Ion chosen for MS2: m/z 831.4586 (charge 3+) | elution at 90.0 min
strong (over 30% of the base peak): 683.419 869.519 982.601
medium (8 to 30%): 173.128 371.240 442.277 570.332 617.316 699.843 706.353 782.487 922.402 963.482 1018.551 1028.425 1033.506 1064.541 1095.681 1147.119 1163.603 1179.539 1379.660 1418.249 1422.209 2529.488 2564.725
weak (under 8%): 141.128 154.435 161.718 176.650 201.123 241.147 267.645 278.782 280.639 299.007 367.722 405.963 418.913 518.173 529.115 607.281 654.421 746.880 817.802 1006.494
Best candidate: TVGSLPSHDGLVSM[Oxidation]LLSVLQAPVR (confidence 90%)
Formula: C109H186N30O34S; Monoisotopic mass: 2491.3468 Da; Mass error: +2.9 ppm; Intensity explained: 63%; Cleavages seen: 11 of 23; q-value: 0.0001; Protein's organism: Staphylococcus aureus; Observed mass: 2491.354 Da; Residues whose order the peaks leave open: T1-V2, G3-L11, S13-M14, P22-R24
Labelled peaks: 869.519 = y8, 683.419 = y6, 982.601 = y9, 570.332 = y5, 1095.681 = y10, 1163.603 = b12, 782.487 = y7, 1379.660 = b14-H2O, 442.277 = y4, 173.128 = a2, 1064.541 = b11, 371.240 = y3, 607.281 = int. PSHDGL, 746.880 = b15-H2O++, 201.123 = b2

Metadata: The sample derives from Staphylococcus aureus. Experimental condition: extract: insoluble protein fraction, trypsin digest. The protease here was trypsin. The instrument was Q Exactive.